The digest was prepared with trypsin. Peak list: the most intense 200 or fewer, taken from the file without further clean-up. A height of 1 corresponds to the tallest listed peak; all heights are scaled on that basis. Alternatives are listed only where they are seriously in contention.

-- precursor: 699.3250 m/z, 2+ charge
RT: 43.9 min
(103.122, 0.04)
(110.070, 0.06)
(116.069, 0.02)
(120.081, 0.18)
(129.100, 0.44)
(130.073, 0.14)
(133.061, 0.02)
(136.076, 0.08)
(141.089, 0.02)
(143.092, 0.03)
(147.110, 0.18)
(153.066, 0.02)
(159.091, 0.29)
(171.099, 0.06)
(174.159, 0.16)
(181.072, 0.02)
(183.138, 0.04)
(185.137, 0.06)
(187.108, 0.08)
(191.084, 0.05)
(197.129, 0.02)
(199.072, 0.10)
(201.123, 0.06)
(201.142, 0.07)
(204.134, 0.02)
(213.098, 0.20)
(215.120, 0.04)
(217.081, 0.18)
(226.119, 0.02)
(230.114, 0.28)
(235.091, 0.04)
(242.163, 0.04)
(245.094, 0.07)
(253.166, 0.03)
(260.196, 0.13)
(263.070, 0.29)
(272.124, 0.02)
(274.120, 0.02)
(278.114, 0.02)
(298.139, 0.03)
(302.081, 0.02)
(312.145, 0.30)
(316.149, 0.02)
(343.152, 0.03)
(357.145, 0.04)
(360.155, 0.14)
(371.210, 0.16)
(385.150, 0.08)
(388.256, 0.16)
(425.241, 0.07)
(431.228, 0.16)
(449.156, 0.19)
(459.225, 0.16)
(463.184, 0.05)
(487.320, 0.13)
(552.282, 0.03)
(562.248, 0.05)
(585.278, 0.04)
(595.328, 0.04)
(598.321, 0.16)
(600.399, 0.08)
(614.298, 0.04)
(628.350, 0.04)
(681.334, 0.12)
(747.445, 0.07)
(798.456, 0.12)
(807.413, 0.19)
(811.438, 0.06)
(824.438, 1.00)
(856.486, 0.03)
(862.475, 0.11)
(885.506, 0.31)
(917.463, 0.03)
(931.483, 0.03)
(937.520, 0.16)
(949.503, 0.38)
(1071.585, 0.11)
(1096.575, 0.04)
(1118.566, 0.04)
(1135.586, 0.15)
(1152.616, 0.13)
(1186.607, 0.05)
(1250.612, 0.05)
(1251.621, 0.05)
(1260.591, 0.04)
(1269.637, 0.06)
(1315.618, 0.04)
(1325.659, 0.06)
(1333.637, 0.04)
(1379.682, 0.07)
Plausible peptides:
* M[+15.9949]DWSDM[+15.9949]LVQLK | 99%
Mods: oxidation on M1 and oxidation on M6
Molecular formula: C60H96N14O20S2
Calculated mass: 1396.6367 Da
Error: -0.9 ppm
Backbone bonds with an ion: 10 of 10
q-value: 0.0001
Measured neutral mass: 1396.635 Da
Residues the ladder does not order: none
Explained peaks: {"147.110": "y1", "159.091": "imm. W", "199.072": "b2-CH4SO", "260.196": "y2", "263.070": "b2", "385.150": "b3-CH4SO", "388.256": "y3", "449.156": "b3", "463.184": "int SDM[+15.9949]L", "487.320": "y4", "600.399": "y5", "747.445": "y6", "862.475": "y7", "885.506": "y8-CH4SO", "931.483": "y8-H2O", "949.503": "y8", "1071.585": "y9-CH4SO", "1118.566": "y9-NH3", "1135.586": "y9", "1186.607": "y10-CH4SO", "1250.612": "y10", "1251.621": "y10 M+1"}